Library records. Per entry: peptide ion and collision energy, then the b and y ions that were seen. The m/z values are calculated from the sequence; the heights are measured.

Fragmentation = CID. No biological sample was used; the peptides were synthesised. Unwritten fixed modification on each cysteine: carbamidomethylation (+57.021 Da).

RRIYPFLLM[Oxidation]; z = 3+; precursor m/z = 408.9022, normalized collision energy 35
157.108 = 0.001 b(2)(2+)
166.053 = 0.115 y(1)
213.650 = 0.001 b(3)(2+)
279.137 = 0.041 y(2)
295.182 = 0.001 b(4)(2+)
313.210 = 0.001 b(2)
343.708 = 0.001 b(5)(2+)
392.221 = 0.003 y(3)
417.243 = 0.008 b(6)(2+)
426.294 = 0.001 b(3)
473.785 = 0.110 b(7)(2+)
530.327 = 1.000 b(8)(2+)
539.290 = 0.002 y(4)
589.357 = 0.001 b(4)
636.343 = 0.001 y(5)
686.410 = 0.001 b(5)
799.406 = 0.001 y(6)
833.478 = 0.001 b(6)
946.562 = 0.001 b(7)

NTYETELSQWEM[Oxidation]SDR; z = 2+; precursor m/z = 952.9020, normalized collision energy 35
290.146 = 0.018 y(2)
377.178 = 0.146 y(3)
379.161 = 0.048 b(3)
484.201 = 0.002 y(7)(2+)
508.204 = 0.121 b(4)
524.213 = 0.226 y(4)
584.259 = 0.009 y(9)(2+)
609.251 = 0.052 b(5)
653.256 = 0.372 y(5)
699.304 = 0.036 y(11)(2+)
738.294 = 0.177 b(6)
763.825 = 0.021 y(12)(2+)
839.335 = 0.749 y(6)
845.357 = 0.329 y(13)(2+)
851.378 = 0.362 b(7)
895.881 = 0.085 y(14)(2+)
938.410 = 0.224 b(8)
967.394 = 0.263 y(7)
1054.426 = 1.000 y(8)
1066.469 = 0.183 b(9)
1167.510 = 0.385 y(9)
1252.548 = 0.205 b(10)
1296.552 = 0.177 y(10)
1381.591 = 0.115 b(11)
1397.600 = 0.256 y(11)
1526.643 = 0.138 y(12)
1528.626 = 0.133 b(12)
1615.658 = 0.033 b(13)
1689.706 = 0.013 y(13)
1730.685 = 0.067 b(14)

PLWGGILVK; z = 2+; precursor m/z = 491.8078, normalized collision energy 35
147.113 = 0.011 y(1)
211.144 = 0.222 b(2)
246.181 = 0.015 y(2)
265.189 = 0.001 y(5)(2+)
359.265 = 0.018 y(3)
386.739 = 0.015 y(7)(2+)
397.223 = 0.074 b(3)
443.281 = 0.017 y(8)(2+)
454.245 = 0.030 b(4)
472.349 = 0.005 y(4)
511.266 = 0.005 b(5)
529.371 = 0.043 y(5)
586.392 = 0.262 y(6)
624.350 = 0.022 b(6)
737.434 = 0.036 b(7)
772.472 = 1.000 y(7)
836.503 = 0.048 b(8)
885.556 = 0.091 y(8)

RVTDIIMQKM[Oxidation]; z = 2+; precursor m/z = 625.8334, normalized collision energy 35
256.177 = 0.030 b(2)
294.148 = 0.149 y(2)
349.713 = 0.016 b(6)(2+)
357.224 = 0.012 b(3)
390.211 = 0.006 y(6)(2+)
415.234 = 0.030 b(7)(2+)
422.207 = 0.053 y(3)
447.725 = 0.003 y(7)(2+)
472.251 = 0.465 b(4)
479.263 = 0.049 b(8)(2+)
498.249 = 0.009 y(8)(2+)
543.310 = 1.000 b(9)(2+)
547.783 = 0.005 y(9)(2+)
553.247 = 0.536 y(4)
585.336 = 0.333 b(5)
666.331 = 0.049 y(5)
698.420 = 0.680 b(6)
779.415 = 0.246 y(6)
829.460 = 0.493 b(7)
894.442 = 0.028 y(7)
957.519 = 0.680 b(8)
995.490 = 0.036 y(8)
1085.614 = 0.850 b(9)
1094.558 = 0.012 y(9)

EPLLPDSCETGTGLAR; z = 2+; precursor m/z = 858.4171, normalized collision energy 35
246.156 = 0.004 y(2)
340.187 = 0.007 b(3)
359.240 = 0.007 y(3)
416.262 = 0.030 y(4)
453.271 = 0.055 b(4)
482.729 = 0.002 y(9)(2+)
517.309 = 0.017 y(5)
526.245 = 0.004 y(10)(2+)
550.324 = 0.001 b(5)
574.331 = 0.053 y(6)
632.285 = 0.517 y(12)(2+)
665.350 = 0.005 b(6)
675.378 = 0.051 y(7)
688.827 = 0.175 y(13)(2+)
745.369 = 0.016 y(14)(2+)
752.383 = 0.002 b(7)
793.896 = 0.008 y(15)(2+)
804.421 = 0.034 y(8)
912.413 = 0.001 b(8)
964.452 = 0.042 y(9)
1041.456 = 0.006 b(9)
1051.484 = 0.078 y(10)
1142.503 = 0.005 b(10)
1166.511 = 0.021 y(11)
1199.525 = 0.003 b(11)
1263.563 = 1.000 y(12)
1300.573 = 0.003 b(12)
1357.594 = 0.005 b(13)
1376.647 = 0.027 y(13)
1470.678 = 0.002 b(14)
1489.732 = 0.004 y(14)
1541.715 = 0.003 b(15)
1586.784 = 0.001 y(15)